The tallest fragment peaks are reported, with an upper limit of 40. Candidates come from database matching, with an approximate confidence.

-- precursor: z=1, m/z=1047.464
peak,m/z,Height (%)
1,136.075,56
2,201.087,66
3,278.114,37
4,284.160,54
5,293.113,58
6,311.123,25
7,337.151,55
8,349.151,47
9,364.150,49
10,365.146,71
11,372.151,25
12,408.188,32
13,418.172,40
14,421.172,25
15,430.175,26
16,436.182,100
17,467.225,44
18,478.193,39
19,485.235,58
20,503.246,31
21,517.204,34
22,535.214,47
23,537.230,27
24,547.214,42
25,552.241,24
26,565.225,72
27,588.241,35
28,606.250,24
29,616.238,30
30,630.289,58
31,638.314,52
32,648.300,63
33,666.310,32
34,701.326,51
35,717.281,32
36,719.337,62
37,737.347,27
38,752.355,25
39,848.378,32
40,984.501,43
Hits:
- STISGGYAEY - probable
Modified residues: none
Matched intensity: 41%
Bond coverage: 3 of 9
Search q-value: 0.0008
Organism: Homo sapiens
Identified fragments:
365.146: int. SGGY
648.300: b7-H2O+
719.337: b8-H2O+
485.235: b6-H2O+
293.113: y2-H2O+
136.075: imm. Y
638.314: a7+
364.150: y3-H2O+
349.151: int. GGYA
278.114: int. GGY
666.310: b7+
848.378: b9-H2O+
503.246: b6+
737.347: b8+
311.123: y2+
421.172: int. GYAE

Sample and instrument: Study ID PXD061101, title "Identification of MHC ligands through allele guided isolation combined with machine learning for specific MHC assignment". Derived from Homo sapiens. Recorded for this sample: strain: LP-1; material: cell line MHC class I immunopeptides; extract: 35% acetonitrile C18 elution. Which protease was used? None; the peptides were measured undigested. The instrument was Q Exactive, and the fragmentation method was HCD.